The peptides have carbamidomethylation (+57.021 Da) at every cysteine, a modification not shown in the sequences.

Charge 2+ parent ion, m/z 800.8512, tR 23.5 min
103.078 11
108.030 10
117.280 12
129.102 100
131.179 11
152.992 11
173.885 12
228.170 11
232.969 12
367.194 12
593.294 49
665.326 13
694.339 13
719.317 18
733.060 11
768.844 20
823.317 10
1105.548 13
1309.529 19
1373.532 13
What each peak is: 367.19 (y3 +GYK), 593.29 (y5 +PE), 694.34 (y6 +T), 1373.53 (y11), 228.17 (b2 +VK), 129.10 (y1-H2O), 1309.53 (y11-CH4SO)
Interpretation: VKM[+15.9949]DCQETPEGYK - probable, 90%
Mass error: -1.9 ppm | Matched intensity: 57% | Cleavages seen: 4 of 12 | Source protein: Filamin-B (FLNB, O75369) | Organism: Homo sapiens | Observed mass: 1599.688 Da | Order not shown by the fragments: V1-K2, M3-E7, P9-E10, G11-K13

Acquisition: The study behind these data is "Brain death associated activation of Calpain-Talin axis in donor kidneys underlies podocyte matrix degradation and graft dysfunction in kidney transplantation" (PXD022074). Sample: Homo sapiens. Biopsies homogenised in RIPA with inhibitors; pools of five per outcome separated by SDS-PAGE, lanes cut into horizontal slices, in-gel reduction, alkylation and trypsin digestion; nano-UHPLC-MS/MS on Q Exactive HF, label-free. Experimental condition: run type: fraction series; material: kidney cortex biopsy, pooled; fraction: gel slice 04. Digested with trypsin. Instrument: Q Exactive HF.